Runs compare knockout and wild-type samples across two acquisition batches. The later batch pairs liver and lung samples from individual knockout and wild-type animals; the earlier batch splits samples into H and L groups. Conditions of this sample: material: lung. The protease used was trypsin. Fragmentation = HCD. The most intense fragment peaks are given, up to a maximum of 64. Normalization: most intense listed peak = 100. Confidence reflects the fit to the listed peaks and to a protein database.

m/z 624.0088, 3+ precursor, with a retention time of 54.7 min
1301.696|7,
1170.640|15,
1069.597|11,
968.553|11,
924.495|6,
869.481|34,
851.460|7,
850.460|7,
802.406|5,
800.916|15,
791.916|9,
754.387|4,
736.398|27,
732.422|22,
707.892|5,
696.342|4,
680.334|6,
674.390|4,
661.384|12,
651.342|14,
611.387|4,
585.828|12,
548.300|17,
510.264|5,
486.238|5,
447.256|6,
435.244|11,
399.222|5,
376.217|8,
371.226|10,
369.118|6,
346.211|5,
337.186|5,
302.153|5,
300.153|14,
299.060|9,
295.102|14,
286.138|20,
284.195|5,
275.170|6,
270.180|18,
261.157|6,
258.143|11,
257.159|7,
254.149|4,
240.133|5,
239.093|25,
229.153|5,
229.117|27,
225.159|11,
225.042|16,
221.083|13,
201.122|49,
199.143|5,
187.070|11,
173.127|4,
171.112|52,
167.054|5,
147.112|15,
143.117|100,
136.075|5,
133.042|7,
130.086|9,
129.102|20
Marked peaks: 143.12: a2, 171.11: b2, 201.12: internal TV, 869.48: y8, 229.12: internal VE, 736.40: y14++, 732.42: y7, 129.10: y1-H2O, 286.14: internal VEG, 270.18: b3, 548.30: y5, 800.92: y15++, 147.11: y1, 1170.64: y11, 300.15: internal EGL, 651.34: y12++, 661.38: y6, 585.83: y11++, 435.24: y8++, 258.14: y2-NH3, 968.55: y9, 187.07: internal EG, 1069.60: y10, 371.23: a4, 130.09: y1-NH3, 791.92: y15-H2O++, 376.22: y3, 851.46: y8-H2O, 257.16: y2-H2O, 850.46: y16++, 275.17: y2, 447.26: y4, 302.15: internal GLM, 399.22: b4, 707.89: y13++, 173.13: internal TV-CO
Interpretation: GIVEGLMTTVHAITATQK - secure, 99%
Formula: C81H140N22O26S | Calculated mass: 1869.0030 Da | Explained intensity: 76% | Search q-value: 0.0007 | Cleavage: one end was not made by the enzyme | Residues the ladder does not order: G1-I2